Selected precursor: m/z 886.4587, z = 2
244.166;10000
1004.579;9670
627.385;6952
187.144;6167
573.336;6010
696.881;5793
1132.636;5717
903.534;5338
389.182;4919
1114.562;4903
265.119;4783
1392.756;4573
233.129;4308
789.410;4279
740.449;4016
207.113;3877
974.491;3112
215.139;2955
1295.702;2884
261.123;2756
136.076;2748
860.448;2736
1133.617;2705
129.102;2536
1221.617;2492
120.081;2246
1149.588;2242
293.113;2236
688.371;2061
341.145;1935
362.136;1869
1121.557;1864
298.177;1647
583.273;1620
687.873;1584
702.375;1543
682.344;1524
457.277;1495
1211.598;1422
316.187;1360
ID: EYSPYQTYIGLNVPK [good, 90%]
Modified residues: none; Calculated mass: 1770.8829 Da; Precursor mass error: +11.3 ppm; Bonds covered: 9 of 14; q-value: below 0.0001; Protein match: Alpha-2-macroglobulin domain protein (Celly_1124, F0RFK4); Position in protein: 831-845; Species: Cellulophaga lytica; Measured neutral mass: 1770.903 Da; Order taken from the database: E1-Y2, Y8-I9, G10-L11, N12-V13, P14-K15
Peak assignments: 129.102: y1-H2O, 136.076: imm(Y), 233.129: int(PY-CO), 244.166: y2, 261.123: int(PY), 265.119: a2, 293.113: b2, 362.136: b3-H2O, 389.182: int(PYQ), 457.277: y4, 627.385: y6, 687.873: y12-H2O++, 688.371: y12-NH3++, 696.881: y12++, 903.534: y8, 1004.579: y9, 1132.636: y10, 1295.702: y11, 1392.756: y12
Probably co-isolated: SFPENIEVKQDFTFNASEPSTLR [z=3] - 573.336: y5, 702.375: y6, 789.410: y7, 860.448: y8, 974.491: y9, 1121.557: y10

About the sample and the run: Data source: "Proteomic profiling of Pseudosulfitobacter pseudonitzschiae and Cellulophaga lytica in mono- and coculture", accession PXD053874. The study's record names Cellulophaga lytica and Pseudosulfitobacter pseudonitzschiae. Experimental condition: material: cells from agar colonies; medium: RMAR agar (1.2% agar). For digestion, trypsin was used. Measured on Orbitrap Exploris 480 (HCD).